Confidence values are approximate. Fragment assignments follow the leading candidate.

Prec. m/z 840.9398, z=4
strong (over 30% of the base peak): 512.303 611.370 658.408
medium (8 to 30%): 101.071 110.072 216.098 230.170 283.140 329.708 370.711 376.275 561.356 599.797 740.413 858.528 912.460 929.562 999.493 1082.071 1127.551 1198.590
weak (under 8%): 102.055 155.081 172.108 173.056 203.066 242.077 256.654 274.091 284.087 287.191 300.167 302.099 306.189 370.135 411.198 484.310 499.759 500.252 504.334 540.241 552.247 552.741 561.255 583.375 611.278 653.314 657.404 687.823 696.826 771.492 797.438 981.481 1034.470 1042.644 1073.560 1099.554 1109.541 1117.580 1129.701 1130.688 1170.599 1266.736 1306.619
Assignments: 376.275 is y1, 504.334 is y2, 561.356 is y3, 658.408 is y4, 329.708 is y4++, 771.492 is y5, 858.528 is y6, 929.562 is y7, 1042.644 is y8, 1266.736 is y10, 1082.071 is y19++, 1117.580 is y20++, 287.191 is b1, 512.303 is b3, 611.370 is b4, 740.413 is b5, 797.438 is b6, 912.460 is b7, 999.493 is b8, 1127.551 is b9, 1198.590 is b10, 1073.560 is y19-NH3++, 981.481 is b8-H2O, 1109.541 is b9-H2O, 484.310 is a3, 583.375 is a4, 1099.554 is a9, 1170.599 is a10, 155.081 is internal PG, 173.056 is internal GD, 203.066 is internal DS, 216.098 is internal SQ, 283.140 is internal PGQ, 284.087 is internal EGD-H2O, 302.099 is internal EGD, 411.198 is internal PGQQ, 540.241 is internal PGQQE, 611.278 is internal PGQQEA, 101.071 is imm. Q, 102.055 is imm. E, 110.072 is imm. H, 230.170 is tag ion
ID: [+229.1629]-GPQVEGDSQAPGQQEAANTHSLASLPGQK[+229.1629], probability 0.90
Mods: a TMT 6/10/11-plex tag on the N-terminus and a TMT 6/10/11-plex tag on K29; Calculated monoisotopic mass: 3359.7112 Da; Mass error: +5.6 ppm; Backbone bonds with an ion: 18 of 28; Order not fixed by the main ion series: P2-Q3, P11-T19, H20-S21

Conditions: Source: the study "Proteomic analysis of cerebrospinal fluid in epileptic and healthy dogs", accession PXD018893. Sample organism: Canis lupus familiaris. Cerebrospinal fluid proteomes of healthy dogs, dogs with idiopathic epilepsy with or without antiepileptic medication, and dogs with seizures due to structural brain abnormalities were compared. Individual samples were TMT-labelled and multiplexed with a pooled internal standard. Conditions of this sample: material: cerebrospinal fluid. Protease used: trypsin. Acquisition instrument: Q Exactive Plus.